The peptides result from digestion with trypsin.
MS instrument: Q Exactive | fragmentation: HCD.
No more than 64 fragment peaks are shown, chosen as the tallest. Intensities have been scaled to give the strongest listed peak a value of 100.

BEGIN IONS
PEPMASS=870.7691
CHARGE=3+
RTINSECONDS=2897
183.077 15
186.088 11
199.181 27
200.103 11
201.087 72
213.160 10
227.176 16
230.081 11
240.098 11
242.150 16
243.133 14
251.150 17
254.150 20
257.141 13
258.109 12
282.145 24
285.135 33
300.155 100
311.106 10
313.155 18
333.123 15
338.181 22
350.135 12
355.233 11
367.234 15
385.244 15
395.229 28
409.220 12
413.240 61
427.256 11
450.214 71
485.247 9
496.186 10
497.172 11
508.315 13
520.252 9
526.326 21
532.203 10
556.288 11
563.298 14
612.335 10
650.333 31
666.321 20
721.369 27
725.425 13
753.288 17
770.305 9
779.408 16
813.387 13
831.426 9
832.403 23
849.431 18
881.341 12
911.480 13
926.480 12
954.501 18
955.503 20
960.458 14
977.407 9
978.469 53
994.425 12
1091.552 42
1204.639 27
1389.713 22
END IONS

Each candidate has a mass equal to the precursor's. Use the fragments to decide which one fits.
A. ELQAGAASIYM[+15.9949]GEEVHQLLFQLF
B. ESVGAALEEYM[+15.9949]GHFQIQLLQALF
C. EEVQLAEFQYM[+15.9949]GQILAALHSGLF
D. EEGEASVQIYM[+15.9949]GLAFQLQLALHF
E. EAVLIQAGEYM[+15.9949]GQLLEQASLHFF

Option E. Compare the matched b and y ions: 1 for A, 0 for B, 0 for C, 0 for D and 16 for E.

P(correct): 0.99
Matched peaks:
b2-H2O: 183.077
internal-GQ: 186.088
internal-LI-CO: 199.181
internal-QA: 200.103
b2: 201.087
internal-VL: 213.160
internal-LI: 227.176
internal-EQ-H2O: 240.098
internal-IQ: 242.150
internal-LE: 243.133
internal-LH: 251.150
internal-HF-CO: 257.141
internal-EQ: 258.109
b3-H2O: 282.145
internal-HF: 285.135
b3: 300.155
internal-YM[+15.9949]: 311.106
y2: 313.155
internal-M[+15.9949]GQ: 333.123
internal-SLH: 338.181
internal-GEY: 350.135
internal-LIQ: 355.233
a4: 385.244
b4-H2O: 395.229
internal-ASLH: 409.220
b4: 413.240
y3: 450.214
internal-YM[+15.9949]GQ: 496.186
internal-GEYM[+15.9949]: 497.172
b5-H2O: 508.315
b5: 526.326
y4: 563.298
y5: 650.333
y6: 721.369
b7: 725.425
y7-NH3: 832.403
y7: 849.431
b9: 911.480
y8-H2O: 960.458
y8: 978.469
y9: 1091.552
y10: 1204.639
y12: 1389.713